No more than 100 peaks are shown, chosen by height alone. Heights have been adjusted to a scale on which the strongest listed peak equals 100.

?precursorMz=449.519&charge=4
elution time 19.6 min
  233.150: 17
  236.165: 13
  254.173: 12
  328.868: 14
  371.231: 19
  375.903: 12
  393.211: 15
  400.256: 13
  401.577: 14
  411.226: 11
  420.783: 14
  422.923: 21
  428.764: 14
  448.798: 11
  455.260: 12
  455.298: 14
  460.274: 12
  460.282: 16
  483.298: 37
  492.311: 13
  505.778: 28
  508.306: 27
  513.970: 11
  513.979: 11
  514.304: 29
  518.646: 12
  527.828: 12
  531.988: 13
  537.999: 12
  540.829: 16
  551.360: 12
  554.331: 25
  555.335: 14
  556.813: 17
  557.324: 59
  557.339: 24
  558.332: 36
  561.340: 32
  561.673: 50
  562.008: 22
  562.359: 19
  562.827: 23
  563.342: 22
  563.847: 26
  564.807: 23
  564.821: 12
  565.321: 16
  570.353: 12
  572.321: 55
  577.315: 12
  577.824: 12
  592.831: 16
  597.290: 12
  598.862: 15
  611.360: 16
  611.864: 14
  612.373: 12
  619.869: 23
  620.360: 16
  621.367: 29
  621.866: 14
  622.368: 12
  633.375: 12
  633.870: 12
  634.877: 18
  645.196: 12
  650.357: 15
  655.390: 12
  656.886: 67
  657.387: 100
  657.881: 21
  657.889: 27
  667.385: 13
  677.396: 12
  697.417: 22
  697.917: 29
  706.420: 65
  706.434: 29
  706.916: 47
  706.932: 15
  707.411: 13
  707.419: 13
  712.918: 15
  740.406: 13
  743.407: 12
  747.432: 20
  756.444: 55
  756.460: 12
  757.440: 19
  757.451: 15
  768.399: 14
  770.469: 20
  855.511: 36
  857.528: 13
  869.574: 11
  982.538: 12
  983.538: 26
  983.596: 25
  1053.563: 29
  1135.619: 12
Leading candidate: (+42.01)-AAAKVALTKRADPAELK (prob. 0.99)
Mods: acetylation on the N-terminus; Monoisotopic mass: 1794.0363 Da; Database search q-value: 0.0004; Taxon: Mus musculus; Observed mass: 1794.047 Da
Fragment ions: 460.27 is y4, 557.32 is y5, 743.41 is y7, 514.30 is y9++, 564.82 is y10++, 621.37 is y11++, 656.89 is y12++, 706.42 is y13++, 770.47 is y14++, 513.98 is y14+++, 561.34 is y16+++, 483.30 is b5, 554.33 is b6, 562.36 is b11++, 619.87 is b12++, 371.23 is y3-H2O, 505.78 is y9-NH3++, 612.37 is y11-H2O++, 697.42 is y13-H2O++, 697.92 is y13-NH3++, 611.36 is b12-NH3++, 455.30 is a5, 411.23 is int PAEL, 555.34 is b6 isotope, 558.33 is y5 isotope, 561.67 is y16+++ isotope, 562.01 is y16+++ 2nd isotope, 565.32 is y10++ isotope, 611.86 is b12-NH3++ isotope, 621.87 is y11++ isotope, 622.37 is y11++ 2nd isotope, 657.39 is y12++ isotope, 657.89 is y12++ 2nd isotope, 706.92 is y13++ isotope, 707.41 is y13++ 2nd isotope, 707.42 is y13++ 2nd isotope

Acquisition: The sample comes from Mus musculus. The sample: material: liver; extract: endogenous peptide extract. Enzyme: none (no digestion step). Instrument = timsTOF HT.